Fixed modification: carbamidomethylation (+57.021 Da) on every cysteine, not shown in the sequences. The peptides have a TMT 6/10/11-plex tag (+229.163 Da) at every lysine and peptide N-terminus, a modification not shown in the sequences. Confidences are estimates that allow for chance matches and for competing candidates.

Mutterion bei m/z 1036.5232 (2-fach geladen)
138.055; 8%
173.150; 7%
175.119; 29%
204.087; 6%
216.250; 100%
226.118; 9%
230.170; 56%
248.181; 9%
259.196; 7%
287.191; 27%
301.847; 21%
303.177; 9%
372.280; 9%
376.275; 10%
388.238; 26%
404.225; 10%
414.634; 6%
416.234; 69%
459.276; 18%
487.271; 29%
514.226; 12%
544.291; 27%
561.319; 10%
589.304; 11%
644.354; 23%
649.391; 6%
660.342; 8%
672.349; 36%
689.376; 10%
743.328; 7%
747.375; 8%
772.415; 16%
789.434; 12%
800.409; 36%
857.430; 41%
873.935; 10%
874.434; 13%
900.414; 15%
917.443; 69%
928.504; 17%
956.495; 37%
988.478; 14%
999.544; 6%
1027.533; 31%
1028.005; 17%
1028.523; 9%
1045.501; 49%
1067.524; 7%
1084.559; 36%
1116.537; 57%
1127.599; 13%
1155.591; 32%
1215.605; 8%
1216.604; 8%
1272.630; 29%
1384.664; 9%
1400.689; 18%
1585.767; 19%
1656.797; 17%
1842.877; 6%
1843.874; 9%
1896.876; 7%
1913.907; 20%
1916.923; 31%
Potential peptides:
  GEAGQQGVAGAP(ox)GSAGQTGAR (prob. 0.75)
Ion assignments: 175.119 -> y1, 303.177 -> y3, 404.225 -> y4, 589.304 -> y6, 660.342 -> y7, 747.375 -> y8, 917.443 -> y10, 988.478 -> y11, 1045.501 -> y12, 1116.537 -> y13, 1215.605 -> y14, 1272.630 -> y15, 1400.689 -> y16, 1585.767 -> y18, 1656.797 -> y19, 287.191 -> b1, 416.234 -> b2, 487.271 -> b3, 544.291 -> b4, 672.349 -> b5, 800.409 -> b6, 857.430 -> b7, 956.495 -> b8, 1027.533 -> b9, 1084.559 -> b10, 1155.591 -> b11, 900.414 -> y10-NH3, 1067.524 -> b10-NH3, 259.196 -> a1, 388.238 -> a2, 459.276 -> a3, 644.354 -> a5, 772.415 -> a6, 928.504 -> a8, 999.544 -> a9, 1127.599 -> a11, 1028.005 -> precursor-NH3++, 514.226 -> internal P(ox)GSAGQ, 230.170 -> cleaved tag, 1216.604 -> y14 iso1

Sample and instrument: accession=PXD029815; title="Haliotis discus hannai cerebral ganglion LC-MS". This sample is of Haliotis discus hannai origin. Recorded for this sample: run type: fraction series; material: cerebral ganglion; time of day: 00:00 (group D) and 12:00 (group L) mixed in TMT set. Proteolysis: trypsin. The instrument was LTQ FT, and the fragmentation method was HCD.